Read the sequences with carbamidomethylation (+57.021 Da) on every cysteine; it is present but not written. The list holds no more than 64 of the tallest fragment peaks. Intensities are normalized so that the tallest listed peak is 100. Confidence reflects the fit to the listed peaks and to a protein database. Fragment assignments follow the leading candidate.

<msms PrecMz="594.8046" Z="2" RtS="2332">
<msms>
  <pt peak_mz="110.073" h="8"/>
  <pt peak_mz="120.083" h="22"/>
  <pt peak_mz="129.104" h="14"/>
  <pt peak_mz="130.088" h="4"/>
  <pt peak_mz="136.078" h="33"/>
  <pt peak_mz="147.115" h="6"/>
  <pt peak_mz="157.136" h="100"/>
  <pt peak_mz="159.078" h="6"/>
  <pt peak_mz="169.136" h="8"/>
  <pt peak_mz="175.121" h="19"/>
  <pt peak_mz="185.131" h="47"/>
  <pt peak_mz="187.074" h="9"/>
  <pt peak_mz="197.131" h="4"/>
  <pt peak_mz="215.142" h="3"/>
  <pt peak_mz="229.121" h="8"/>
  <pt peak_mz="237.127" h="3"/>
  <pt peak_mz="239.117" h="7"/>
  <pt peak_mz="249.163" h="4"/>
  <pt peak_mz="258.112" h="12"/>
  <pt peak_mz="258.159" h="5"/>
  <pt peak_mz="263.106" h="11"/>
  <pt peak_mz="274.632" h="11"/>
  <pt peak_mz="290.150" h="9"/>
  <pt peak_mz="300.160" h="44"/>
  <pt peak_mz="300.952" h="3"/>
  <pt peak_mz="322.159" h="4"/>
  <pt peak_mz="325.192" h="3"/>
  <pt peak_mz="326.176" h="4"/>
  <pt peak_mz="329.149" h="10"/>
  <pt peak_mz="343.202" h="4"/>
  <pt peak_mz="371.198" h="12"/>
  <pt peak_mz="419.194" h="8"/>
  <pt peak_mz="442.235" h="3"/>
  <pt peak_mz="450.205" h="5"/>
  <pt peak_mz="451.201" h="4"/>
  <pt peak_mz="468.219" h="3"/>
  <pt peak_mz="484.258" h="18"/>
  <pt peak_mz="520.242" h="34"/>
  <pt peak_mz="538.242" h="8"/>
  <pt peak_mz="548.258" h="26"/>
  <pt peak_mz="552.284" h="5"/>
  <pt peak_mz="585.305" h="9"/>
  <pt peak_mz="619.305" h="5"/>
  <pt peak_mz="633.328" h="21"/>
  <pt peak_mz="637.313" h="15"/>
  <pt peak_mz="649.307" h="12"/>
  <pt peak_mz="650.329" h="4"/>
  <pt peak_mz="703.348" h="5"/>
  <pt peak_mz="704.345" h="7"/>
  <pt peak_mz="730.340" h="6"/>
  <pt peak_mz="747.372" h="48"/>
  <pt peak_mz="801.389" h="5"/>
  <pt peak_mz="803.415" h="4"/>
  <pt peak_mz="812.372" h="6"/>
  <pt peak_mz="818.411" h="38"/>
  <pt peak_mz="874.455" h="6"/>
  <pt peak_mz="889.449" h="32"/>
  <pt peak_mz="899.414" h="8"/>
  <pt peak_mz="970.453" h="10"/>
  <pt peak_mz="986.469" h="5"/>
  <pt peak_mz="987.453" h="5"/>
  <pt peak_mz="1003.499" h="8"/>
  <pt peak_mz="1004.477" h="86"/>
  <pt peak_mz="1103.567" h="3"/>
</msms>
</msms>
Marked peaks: 175.12 is y1; 290.15 is y2; 419.19 is y3; 520.24 is y4; 633.33 is y5; 747.37 is y6; 818.41 is y7; 889.45 is y8; 1004.48 is y9; 185.13 is b2; 300.16 is b3; 371.20 is b4; 442.24 is b5; 730.34 is y6-NH3; 801.39 is y7-NH3; 986.47 is y9-H2O; 987.45 is y9-NH3; 157.14 is a2; 343.20 is a4; 159.08 is int. DA-CO; 187.07 is int. DA; 197.13 is int. LT-H2O; 215.14 is int. LT; 229.12 is int. LD; 258.11 is int. DAA
Suggested sequence: ALDAANLTEDR [99%]
Formula: C48H81N15O20
Precursor mass error: +13.8 ppm
Bond coverage: 9 of 10
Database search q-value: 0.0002
Protein match: DUF1129 family protein (RAK27_13035, A0AAW9K756)
Stretches of unproven order: A1-L2
Probably co-isolated: THNQGVFDAYTPEM(+15.99)R (3+, m/z 594.61): 239.12 is b2; 322.16 is y2; 451.20 is y3; 538.24 is b5; 548.26 is y4; 637.31 is b6; 649.31 is y5; 812.37 is y6; 899.41 is b8; 970.45 is b9

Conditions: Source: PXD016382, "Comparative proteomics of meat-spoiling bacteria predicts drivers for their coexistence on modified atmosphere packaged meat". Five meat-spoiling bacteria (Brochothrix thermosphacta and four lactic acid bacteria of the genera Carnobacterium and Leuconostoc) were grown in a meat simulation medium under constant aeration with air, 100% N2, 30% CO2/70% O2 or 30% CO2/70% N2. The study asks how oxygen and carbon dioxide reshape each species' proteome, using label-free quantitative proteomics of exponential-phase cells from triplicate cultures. Proteins were subjected to digestion with trypsin. Data were collected with HCD fragmentation on Q Exactive HF-X.